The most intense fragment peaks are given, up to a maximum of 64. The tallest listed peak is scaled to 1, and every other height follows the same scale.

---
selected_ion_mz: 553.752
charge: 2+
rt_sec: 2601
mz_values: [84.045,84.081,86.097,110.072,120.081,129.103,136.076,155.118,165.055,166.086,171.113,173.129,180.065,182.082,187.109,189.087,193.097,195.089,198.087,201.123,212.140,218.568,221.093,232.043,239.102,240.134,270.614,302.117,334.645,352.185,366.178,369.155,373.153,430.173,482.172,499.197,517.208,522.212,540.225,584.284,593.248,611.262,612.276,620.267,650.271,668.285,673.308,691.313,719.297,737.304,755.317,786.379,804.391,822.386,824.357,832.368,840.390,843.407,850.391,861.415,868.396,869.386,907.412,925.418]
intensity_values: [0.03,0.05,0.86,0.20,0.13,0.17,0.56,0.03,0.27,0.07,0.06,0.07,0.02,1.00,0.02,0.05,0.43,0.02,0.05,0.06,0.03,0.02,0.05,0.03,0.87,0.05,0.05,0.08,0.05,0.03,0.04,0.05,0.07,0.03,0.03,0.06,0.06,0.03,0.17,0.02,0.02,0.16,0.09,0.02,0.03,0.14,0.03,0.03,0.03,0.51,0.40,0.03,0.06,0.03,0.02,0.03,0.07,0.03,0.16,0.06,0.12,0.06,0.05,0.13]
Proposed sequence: HTPGM(ox)AGSLGY
Conf.: very likely
Other candidates: H(ox)TPGMAGSLGY - long shot
Matched intensity: 74%
Cleavages seen: 6 of 10
Protein match: Iroquois-class homeodomain protein IRX-5 (IRX5, P78411)
Position in protein: 89-99
Species: Homo sapiens
Fragment assignments (top candidate): [(182.082, "y1"), (239.102, "y2"), (352.185, "y3"), (540.225, "b5"), (270.614, "b5^2+"), (611.262, "b6"), (668.285, "b7"), (334.645, "b7^2+"), (755.317, "b8"), (868.396, "b9"), (925.418, "b10"), (221.093, "y2-18"), (804.391, "y9-64"), (522.212, "b5-18"), (593.248, "b6-18"), (650.271, "b7-18"), (691.313, "b8-64"), (737.304, "b8-18"), (369.155, "b8-18^2+"), (850.391, "b9-18"), (907.412, "b10-18"), (171.113, "int(LG)"), (173.129, "int(SL-28)"), (201.123, "int(SL)"), (302.117, "int(PGM(ox))"), (373.153, "int(PGM(ox)A)"), (430.173, "int(PGM(ox)AG)"), (517.208, "int(PGM(ox)AGS)"), (86.097, "immonium L/I"), (110.072, "immonium H"), (136.076, "immonium Y")]

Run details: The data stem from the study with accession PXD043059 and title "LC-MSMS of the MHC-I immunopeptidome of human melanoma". The specimen is from Homo sapiens. Experimental condition: extract: MHC class I immunoprecipitated peptides. These peptides were analyzed without prior protease digestion. Analysis was carried out on orbitrap.